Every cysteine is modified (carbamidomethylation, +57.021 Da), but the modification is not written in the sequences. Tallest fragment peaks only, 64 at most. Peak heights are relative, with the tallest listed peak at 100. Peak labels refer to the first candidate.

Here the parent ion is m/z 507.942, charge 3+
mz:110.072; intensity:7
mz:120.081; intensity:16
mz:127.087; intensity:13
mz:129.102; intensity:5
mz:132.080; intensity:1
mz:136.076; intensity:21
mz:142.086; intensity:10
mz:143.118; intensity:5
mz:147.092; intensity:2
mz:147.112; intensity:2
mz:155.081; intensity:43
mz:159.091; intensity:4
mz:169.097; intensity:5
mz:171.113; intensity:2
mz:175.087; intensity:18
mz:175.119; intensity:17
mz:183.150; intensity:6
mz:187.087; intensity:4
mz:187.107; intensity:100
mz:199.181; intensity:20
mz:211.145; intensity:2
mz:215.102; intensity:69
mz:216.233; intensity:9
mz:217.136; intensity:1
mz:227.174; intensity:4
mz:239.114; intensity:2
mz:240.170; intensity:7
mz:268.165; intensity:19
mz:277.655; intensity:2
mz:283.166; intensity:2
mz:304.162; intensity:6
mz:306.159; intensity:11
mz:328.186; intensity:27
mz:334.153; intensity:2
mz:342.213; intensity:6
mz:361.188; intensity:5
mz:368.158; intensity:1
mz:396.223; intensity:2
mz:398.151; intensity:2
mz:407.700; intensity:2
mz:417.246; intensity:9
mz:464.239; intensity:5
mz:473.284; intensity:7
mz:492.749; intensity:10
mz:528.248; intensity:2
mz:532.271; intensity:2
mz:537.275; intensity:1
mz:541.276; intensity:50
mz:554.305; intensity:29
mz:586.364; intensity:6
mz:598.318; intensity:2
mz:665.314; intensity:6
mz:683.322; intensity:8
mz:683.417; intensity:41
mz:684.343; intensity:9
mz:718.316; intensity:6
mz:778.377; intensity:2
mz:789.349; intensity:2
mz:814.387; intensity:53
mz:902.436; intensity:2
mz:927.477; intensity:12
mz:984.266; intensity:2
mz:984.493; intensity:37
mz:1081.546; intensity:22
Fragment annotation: 110.072 Imm-H, 127.087 int PG-CO, 143.118 int GI-CO, 155.081 int PG, 171.113 int GI, 175.119 y(1), 183.150 int IP-CO, 187.107 a(2), 199.181 int LI-CO, 211.145 int IP, 215.102 b(2), 227.174 int LI, 268.165 int IPG, 277.655 y(4)++, 304.162 y(2), 328.186 b(3), 398.151 int MEH, 407.700 y(6)++, 417.246 y(3), 464.239 y(7)++, 492.749 y(8)++, 528.248 int PGIME, 532.271 y(9)-H2O++, 537.275 y(4)-NH3, 541.276 y(9)++, 554.305 y(4), 814.387 y(6), 927.477 y(7), 984.493 y(8), 1081.546 y(9)
Best candidate: DVLIPGIMEHIER [secure, 99%]
Modifications: none
Formula: C67H112N18O20S
Matched intensity: 72%
Bond coverage: 10 of 12
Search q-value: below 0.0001
Taxon: Streptococcus mutans
Observed mass: 1520.804 Da
Order not shown by the fragments: D1-V2, M8-E9

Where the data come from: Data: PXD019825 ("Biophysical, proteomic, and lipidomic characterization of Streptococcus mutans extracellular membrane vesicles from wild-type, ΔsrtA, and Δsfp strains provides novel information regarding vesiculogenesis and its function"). The biological source of the sample is Streptococcus mutans serotype C. Recorded for this sample: material: cytoplasmic membrane; medium: Terleckyj defined medium; genotype: srtA deletion. The peptides come from proteins digested with trypsin. Recorded on Q Exactive HF.